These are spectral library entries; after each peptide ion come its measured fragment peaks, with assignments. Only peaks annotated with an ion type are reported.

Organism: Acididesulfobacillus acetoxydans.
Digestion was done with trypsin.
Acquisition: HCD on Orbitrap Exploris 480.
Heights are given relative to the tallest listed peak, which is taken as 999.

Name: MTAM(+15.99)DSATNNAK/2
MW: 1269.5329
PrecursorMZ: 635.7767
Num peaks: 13
104.0537 388 immonium M
147.1139 240 y1
205.1019 471 a2
215.0869 397 b2-H2O
233.0978 289 b2
286.1239 341 b3-H2O
547.2858 320 y5
618.3204 514 y6
705.3608 694 y7
820.3853 999 y8
967.4275 417 y9
974.4594 309 y10-CH4SO
1038.4561 497 y10
Probability correct: 99%